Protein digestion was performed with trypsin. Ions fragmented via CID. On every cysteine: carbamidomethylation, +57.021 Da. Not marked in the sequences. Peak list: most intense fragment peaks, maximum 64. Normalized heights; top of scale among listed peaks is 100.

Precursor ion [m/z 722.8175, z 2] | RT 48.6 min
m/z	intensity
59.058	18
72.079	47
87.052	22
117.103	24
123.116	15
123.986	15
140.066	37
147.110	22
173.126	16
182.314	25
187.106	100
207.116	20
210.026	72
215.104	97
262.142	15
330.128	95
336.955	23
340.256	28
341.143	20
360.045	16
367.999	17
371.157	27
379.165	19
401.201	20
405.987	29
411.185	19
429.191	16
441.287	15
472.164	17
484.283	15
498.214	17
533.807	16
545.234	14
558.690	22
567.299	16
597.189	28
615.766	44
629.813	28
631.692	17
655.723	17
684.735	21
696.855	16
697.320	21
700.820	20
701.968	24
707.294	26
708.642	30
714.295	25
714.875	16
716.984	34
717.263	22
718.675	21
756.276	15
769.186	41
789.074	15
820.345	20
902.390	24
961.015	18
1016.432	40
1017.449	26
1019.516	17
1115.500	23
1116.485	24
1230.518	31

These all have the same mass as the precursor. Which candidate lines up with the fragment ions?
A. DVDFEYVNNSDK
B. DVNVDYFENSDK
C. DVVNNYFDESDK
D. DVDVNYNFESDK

The peptide is DVDVNYNFESDK (D). Ion matches (b and y): 7 for A, 7 for B, 5 for C and 11 for D.

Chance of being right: 99%
What each peak is: 72.079 -> Imm-V | 147.110 -> y(1) | 187.106 -> a(2) | 215.104 -> b(2) | 262.142 -> y(2) | 330.128 -> b(3) | 401.201 -> a(4) | 411.185 -> b(4)-H2O | 429.191 -> b(4) | 615.766 -> y(10)++ | 714.295 -> parent-NH3++ | 820.345 -> b(7) | 902.390 -> y(7) | 1016.432 -> y(8) | 1115.500 -> y(9) | 1230.518 -> y(10)